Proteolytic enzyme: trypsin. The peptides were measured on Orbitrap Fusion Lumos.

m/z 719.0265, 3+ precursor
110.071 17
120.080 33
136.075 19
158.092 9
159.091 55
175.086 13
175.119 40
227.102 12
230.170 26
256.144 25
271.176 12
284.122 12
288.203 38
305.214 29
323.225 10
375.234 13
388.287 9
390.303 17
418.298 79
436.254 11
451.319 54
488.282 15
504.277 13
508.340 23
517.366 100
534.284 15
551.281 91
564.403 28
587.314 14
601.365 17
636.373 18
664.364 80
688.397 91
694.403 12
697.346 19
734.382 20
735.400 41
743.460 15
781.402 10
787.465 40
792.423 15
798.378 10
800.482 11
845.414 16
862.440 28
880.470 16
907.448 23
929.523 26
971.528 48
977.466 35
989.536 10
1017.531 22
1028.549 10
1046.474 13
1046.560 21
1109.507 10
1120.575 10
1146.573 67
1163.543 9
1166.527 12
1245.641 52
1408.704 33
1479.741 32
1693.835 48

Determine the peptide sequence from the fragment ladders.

Given a precursor m/z of 719.0265 and a charge of 3+, the neutral mass equals 2154.058 Da.

y ions: C-terminus first, starting mass water plus a proton (19.018):
y1 175.119: +156.101 = R
y2 288.203: +113.084 = L/I
y4 488.282: +200.079 = a gap (could be A + E, in either order)
y5 601.365: +113.083 = L/I
y6 688.397: +87.032 = S
y7 787.465: +99.068 = V
y? 989.536: +202.071 = a gap (could be A + M, or D + S, in either order)
y? 1046.560: +57.024 = G
MH+ exceeds the last y ion by 1108.50, corresponding to residues left unassigned

The b-ion series, read from the N-terminus, with a start of 1.007 (one proton):
b1 436.254: +435.247 = M with the terminal +304.21
b2 551.281: +115.027 = D
b3 664.364: +113.083 = L/I
b4 735.400: +71.036 = A
b5 792.423: +57.023 = G
b6 907.448: +115.025 = D
b8 1109.507: +202.059 = a gap (could be A + M, or D + S, in either order)
b9 1166.527: +57.020 = G

Reading, N- to C-terminus: [TMTpro]-MDLAGD(202.059 Da)G(202.071 Da)VSL(200.079 Da)LR (unresolved stretches are given as masses). L = Leu or Ile.

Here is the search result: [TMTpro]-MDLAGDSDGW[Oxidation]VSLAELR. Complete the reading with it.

202.059: SD, 202.059 by calculation
202.071: W[Oxidation], 202.074 by calculation
200.079: AE, 200.080 by calculation
Whole peptide: calculated 2154.059 Da, measured 2154.058.

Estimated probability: 0.90
Fragment annotation:
mz,ion
688.397,y6
551.281,b2
664.364,b3
159.091,W immonium
971.528,y8-H2O
735.400,b4
787.465,y7
175.119,y1
288.203,y2
305.214,whole tag
907.448,b6
1046.560,y9
636.373,a3
601.365,y5
792.423,b5
488.282,y4
271.176,y2-NH3
1166.527,b9
436.254,b1
1109.507,b8
1028.549,y9-H2O
989.536,y8
158.092,y1-NH3